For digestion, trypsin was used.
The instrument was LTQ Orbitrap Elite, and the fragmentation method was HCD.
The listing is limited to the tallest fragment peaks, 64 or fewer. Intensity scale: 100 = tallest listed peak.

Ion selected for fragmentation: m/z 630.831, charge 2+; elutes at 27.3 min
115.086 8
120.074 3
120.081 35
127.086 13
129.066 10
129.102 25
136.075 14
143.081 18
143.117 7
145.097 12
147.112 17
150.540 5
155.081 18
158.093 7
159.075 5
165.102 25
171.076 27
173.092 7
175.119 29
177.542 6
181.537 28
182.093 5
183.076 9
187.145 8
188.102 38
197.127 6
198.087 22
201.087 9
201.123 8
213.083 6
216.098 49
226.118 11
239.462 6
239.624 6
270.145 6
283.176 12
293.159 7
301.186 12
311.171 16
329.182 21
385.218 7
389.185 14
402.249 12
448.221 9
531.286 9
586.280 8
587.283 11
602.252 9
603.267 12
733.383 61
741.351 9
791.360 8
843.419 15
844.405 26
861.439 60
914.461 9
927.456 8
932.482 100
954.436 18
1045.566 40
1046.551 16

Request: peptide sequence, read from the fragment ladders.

Precursor: m/z 630.831; charge: 2+; neutral mass: 1259.647 Da.

y ladder, starting at 19.018 for water plus a proton, read from the C-terminus:
y1 175.119: +156.101 = R
y3 402.249: +227.130 = tentatively A + R, or L/I + N, or Q + V, order unknown
y4 531.286: +129.037 = E
y6 733.383: +202.097 = tentatively A + M, or T + T, order unknown
y7 861.439: +128.056 = Q
y8 932.482: +71.043 = A
y9 1045.566: +113.084 = L/I
MH+ - last y ion: 215.09 = tentatively N + T, or Q + S, order unknown

Reading from the N-terminal end, the b series starts at a proton (1.007):
b2 216.098: +215.091 = tentatively N + T, or Q + S, order unknown
b3 329.182: +113.084 = L/I

From these steps alone: [215.091 Da]LAQ[202.097 Da]E[227.130 Da]R. Leu and Ile weigh the same, so both are written L.

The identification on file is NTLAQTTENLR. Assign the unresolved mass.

Gap 215.091 -> NT (215.091)
Gap 202.097 -> TT (202.095)
Gap 227.130 -> NL (227.127)
Total: 1259.647 Da calculated, 1259.647 Da from the precursor.

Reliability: near certain
Fragment matches: y1-NH3 = 158.093 | y1 = 175.119 | a2 = 188.102 | b2-H2O = 198.087 | b2 = 216.098 | a3 = 301.186 | b3-H2O = 311.171 | b3 = 329.182 | y3-NH3 = 385.218 | y3 = 402.249 | y4 = 531.286 | y6 = 733.383 | y7-H2O = 843.419 | y7-NH3 = 844.405 | y7 = 861.439 | y8-H2O = 914.461 | y8 = 932.482 | y9 = 1045.566